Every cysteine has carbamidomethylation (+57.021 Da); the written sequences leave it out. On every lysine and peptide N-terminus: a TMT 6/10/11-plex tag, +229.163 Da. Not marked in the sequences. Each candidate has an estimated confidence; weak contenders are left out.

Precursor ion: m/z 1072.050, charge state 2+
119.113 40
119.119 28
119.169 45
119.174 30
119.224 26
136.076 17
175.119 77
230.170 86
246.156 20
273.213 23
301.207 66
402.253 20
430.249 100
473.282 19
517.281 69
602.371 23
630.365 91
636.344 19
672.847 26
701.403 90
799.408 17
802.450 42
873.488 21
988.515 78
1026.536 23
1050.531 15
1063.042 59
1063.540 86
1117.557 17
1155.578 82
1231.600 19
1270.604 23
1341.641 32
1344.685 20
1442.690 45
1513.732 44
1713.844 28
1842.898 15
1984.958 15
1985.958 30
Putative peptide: AESLATADENLYYNIAR, probability 99%
Modified residues: only the fixed ones
Elemental formula: C91[13C]4H148N23[15N]O32
Monoisotopic mass: 2142.0796 Da
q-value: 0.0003
From protein: Tetratricopeptide repeat protein (DQK91_20635, A0A6P1ZCB6)
Residues: 214-230
Order not shown by the fragments: N14-I15
Annotation:
175.119 y1
246.156 y2
473.282 y4
636.344 y5
799.408 y6
1026.536 y8
1155.578 y9
1270.604 y10
1341.641 y11
1442.690 y12
1513.732 y13
1713.844 y15
1842.898 y16
301.207 b1
430.249 b2
517.281 b3
630.365 b4
701.403 b5
802.450 b6
873.488 b7
988.515 b8
1117.557 b9
1231.600 b10
1344.685 b11
273.213 a1
402.253 a2
602.371 a4
1063.042 precursor-18^2+
1063.540 precursor-17^2+
136.076 imm. Y
230.170 cleaved tag

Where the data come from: The sample under study is from Oceanidesulfovibrio marinus. Conditions of this sample: run type: fraction series; strain: CS1; material: cells. Digestion was done with trypsin. Instrument = Q Exactive Plus; fragmentation = HCD.